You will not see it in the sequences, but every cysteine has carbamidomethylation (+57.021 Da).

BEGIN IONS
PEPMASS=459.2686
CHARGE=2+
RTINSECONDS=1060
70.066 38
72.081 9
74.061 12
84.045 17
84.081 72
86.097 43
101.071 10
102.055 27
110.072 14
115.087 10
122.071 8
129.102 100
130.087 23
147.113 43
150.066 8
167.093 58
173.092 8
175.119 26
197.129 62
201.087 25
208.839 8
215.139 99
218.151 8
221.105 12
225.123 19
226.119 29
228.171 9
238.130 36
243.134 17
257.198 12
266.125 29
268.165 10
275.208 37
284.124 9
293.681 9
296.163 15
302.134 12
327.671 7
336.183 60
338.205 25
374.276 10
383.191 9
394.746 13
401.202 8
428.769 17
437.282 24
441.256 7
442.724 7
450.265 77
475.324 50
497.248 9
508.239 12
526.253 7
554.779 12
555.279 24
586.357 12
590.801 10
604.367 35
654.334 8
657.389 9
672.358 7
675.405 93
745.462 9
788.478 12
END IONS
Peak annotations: -
Interpretation: no peptide assigned
Precursor neutral mass: 916.523 Da

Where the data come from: The sample was taken from Burkholderia sp. H5.7(2011). Conditions of this sample: strain: SRS-46; genome: SAMN08567954; material: cells; treatment: untreated (no uranium); dose: 0 µM uranium; time: 1 day; medium: 4 M medium with 0.04% yeast extract. The protein sample was treated with trypsin for digestion. Measured on Q Exactive.